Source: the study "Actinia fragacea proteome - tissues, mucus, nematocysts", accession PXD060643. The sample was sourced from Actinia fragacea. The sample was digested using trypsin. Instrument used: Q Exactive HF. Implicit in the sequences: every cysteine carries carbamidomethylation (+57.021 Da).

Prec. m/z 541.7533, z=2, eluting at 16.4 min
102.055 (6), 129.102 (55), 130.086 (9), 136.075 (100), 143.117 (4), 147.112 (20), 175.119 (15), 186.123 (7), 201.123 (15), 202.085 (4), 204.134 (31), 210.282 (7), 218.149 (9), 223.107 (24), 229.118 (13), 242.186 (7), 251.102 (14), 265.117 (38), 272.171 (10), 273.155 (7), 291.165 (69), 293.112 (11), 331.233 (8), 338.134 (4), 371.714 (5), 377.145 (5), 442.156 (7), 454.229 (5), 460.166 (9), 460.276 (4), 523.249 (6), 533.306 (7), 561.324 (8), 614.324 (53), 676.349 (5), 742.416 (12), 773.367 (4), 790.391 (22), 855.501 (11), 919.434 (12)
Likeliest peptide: YENDTEIAK (prob. 99%)
Modified residues: none
Elemental formula: C46H71N11O19
Calculated monoisotopic mass: 1081.4928 Da
Error: -0.7 ppm
Matched intensity: 51%
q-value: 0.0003
Protein: Flotillin-1-like (LOC116308665, A0A6P8JF55)
Fragment assignments:
136.075 → imm. Y
129.102 → y1-H2O
265.117 → a2
790.391 → y7
147.112 → y1
201.123 → y2-NH3
919.434 → y8
293.112 → b2
130.086 → y1-NH3
218.149 → y2
460.166 → ENDT internal
561.324 → y5
331.233 → y3
102.055 → imm. E
676.349 → y6
460.276 → y4
773.367 → y7-NH3